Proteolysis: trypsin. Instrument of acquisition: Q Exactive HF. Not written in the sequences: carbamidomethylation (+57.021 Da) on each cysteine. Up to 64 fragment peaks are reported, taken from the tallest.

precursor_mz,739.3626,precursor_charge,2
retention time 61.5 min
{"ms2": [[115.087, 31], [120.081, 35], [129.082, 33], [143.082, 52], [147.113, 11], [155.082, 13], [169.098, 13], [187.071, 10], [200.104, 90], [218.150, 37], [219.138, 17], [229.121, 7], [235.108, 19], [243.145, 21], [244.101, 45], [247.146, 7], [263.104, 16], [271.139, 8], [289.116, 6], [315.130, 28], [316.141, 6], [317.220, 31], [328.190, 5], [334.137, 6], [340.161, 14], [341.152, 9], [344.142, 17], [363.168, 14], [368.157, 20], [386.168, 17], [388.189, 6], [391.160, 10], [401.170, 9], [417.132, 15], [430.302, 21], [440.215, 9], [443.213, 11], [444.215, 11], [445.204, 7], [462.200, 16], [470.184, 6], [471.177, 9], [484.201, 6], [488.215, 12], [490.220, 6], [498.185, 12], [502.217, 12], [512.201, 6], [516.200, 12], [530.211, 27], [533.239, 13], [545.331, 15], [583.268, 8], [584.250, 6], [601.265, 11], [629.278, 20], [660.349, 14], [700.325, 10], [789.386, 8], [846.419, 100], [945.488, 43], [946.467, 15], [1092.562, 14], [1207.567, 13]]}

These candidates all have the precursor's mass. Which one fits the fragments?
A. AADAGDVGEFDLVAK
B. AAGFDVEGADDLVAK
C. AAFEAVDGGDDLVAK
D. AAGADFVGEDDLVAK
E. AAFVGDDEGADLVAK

AAGADFVGEDDLVAK, choice D. Totals of matched b and y ions: 8 for A, 9 for B, 8 for C, 16 for D and 6 for E.

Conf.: almost certain
Fragment annotation: 115.087 [a2], 120.081 [immonium F], 143.082 [b2], 147.113 [y1], 187.071 [int. AD], 200.104 [b3], 218.150 [y2], 229.121 [int. DL], 235.108 [int. DF-CO], 243.145 [a4], 247.146 [int. FV], 263.104 [int. DF], 271.139 [b4], 315.130 [int. AGAD], 317.220 [y3], 328.190 [int. DLV], 334.137 [int. ADF], 344.142 [int. DDL], 368.157 [b5-H2O], 386.168 [b5], 391.160 [int. GADF], 401.170 [int. VGED], 430.302 [y4], 443.213 [int. DDLV], 533.239 [b6], 545.331 [y5], 660.349 [y6], 789.386 [y7], 846.419 [y8], 945.488 [y9], 1092.562 [y10], 1207.567 [y11]